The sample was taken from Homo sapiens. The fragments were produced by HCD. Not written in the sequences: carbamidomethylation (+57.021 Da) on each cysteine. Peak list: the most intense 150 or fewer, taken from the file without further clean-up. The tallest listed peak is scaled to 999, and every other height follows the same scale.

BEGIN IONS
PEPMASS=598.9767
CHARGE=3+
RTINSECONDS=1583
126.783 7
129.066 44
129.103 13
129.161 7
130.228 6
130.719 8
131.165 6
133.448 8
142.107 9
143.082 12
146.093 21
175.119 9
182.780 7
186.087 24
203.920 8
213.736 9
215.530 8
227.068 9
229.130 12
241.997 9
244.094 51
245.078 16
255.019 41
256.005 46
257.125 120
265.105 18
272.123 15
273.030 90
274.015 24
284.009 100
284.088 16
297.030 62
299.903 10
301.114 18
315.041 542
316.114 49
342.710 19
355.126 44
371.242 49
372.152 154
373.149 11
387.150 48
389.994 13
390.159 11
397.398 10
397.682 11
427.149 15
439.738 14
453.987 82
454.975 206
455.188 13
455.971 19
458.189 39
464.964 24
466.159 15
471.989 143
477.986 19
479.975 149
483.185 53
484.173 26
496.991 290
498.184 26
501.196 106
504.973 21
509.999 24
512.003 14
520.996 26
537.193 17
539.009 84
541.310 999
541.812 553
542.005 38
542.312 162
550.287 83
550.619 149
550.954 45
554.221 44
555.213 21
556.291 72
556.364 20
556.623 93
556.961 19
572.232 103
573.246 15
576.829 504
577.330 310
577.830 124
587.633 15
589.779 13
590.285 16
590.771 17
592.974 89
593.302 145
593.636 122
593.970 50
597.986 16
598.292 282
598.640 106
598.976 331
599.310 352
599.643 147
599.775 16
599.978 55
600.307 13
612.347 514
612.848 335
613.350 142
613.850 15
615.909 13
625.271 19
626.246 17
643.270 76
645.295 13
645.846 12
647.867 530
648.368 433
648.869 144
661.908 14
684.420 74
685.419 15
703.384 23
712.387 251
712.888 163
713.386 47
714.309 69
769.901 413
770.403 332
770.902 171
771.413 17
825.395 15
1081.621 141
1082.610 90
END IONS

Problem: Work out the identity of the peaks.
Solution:
  129.07 b2
  143.08 internal-AA
  175.12 y1
  186.09 internal-GQ
  227.07 internal-DE-H2O
  229.13 a3
  244.09 internal-QD
  245.08 internal-DE
  257.13 b3
  272.12 internal-EAA
  301.11 internal-GQD
  316.11 internal-DEA
  342.71 y7^2
  355.13 b4-NH3
  371.24 y3
  372.15 b4
  387.15 internal-DEAA
  483.19 b5-H2O
  484.17 b5-NH3
  501.20 b5
  541.31 y12^2
  541.81 y12^2 isotope
  542.31 y12^2 2nd isotope
  554.22 b6-H2O
  556.29 y18^3
  556.36 y5
  556.62 y18^3 isotope
  556.96 y18^3 2nd isotope
  572.23 b6
  576.83 y13^2
  577.33 y13^2 isotope
  577.83 y13^2 2nd isotope
  592.97 precursor-H2O^3
  593.30 precursor-NH3^3
  593.64 precursor-NH3^3 isotope
  593.97 precursor-NH3^3 2nd isotope
  598.98 precursor^3
  599.31 precursor^3 isotope
  599.64 precursor^3 2nd isotope
  599.98 precursor^3 3rd isotope
  612.35 y14^2
  612.85 y14^2 isotope
  613.35 y14^2 2nd isotope
  613.85 y14^2 3rd isotope
  626.25 b7-NH3
  643.27 b7
  647.87 y15^2
  648.37 y15^2 isotope
  648.87 y15^2 2nd isotope
  684.42 y7
  685.42 y7 isotope
  703.38 y16-H2O^2
  712.39 y16^2
  712.89 y16^2 isotope
  713.39 y16^2 2nd isotope
  714.31 b8
  769.90 y17^2
  770.40 y17^2 isotope
  770.90 y17^2 2nd isotope
  1081.62 y12

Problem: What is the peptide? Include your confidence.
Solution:
* AGQDEAAAPGGSVGAGKPVR (prob. 99%)